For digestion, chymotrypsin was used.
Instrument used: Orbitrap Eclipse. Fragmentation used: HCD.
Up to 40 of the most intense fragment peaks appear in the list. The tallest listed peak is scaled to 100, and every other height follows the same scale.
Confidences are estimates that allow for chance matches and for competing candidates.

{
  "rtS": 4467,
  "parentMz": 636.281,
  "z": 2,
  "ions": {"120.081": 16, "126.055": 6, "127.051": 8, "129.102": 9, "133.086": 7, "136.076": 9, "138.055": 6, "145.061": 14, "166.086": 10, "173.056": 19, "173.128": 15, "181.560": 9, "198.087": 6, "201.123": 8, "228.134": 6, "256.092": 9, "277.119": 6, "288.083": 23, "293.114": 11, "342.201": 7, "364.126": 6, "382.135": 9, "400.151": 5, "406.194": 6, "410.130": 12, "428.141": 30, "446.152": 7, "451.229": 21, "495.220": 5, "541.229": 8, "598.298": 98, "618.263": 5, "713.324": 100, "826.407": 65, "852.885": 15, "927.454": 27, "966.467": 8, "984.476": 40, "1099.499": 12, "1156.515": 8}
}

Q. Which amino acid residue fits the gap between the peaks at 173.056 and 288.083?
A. Peak-to-peak difference 115.027; matches aspartate (D), residue mass 115.027.

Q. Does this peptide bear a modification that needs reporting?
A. No modifications to list.

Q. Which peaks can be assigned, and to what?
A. 166.086 is y1 +F, 927.454 is y7, 984.476 is y8 +G, 1099.499 is y9 +D, 1156.515 is y10 +G, 173.056 is b2 +DG, 288.083 is b3 +D, 277.119 is y2-18, 966.467 is y8-18, 145.061 is a2, 120.081 is immonium F

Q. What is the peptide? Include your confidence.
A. DGDGRISFEEF [confident]

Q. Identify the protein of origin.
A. Calcineurin subunit B type 1 (PPP3R1, P63098), residues 143 to 153.

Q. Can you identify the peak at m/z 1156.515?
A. The signal at m/z 1156.515 corresponds to y10, namely the last 10 residues (GDGRISFEEF), charge 1+.

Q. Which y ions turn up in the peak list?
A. y1, y7, y8, y9 and y10.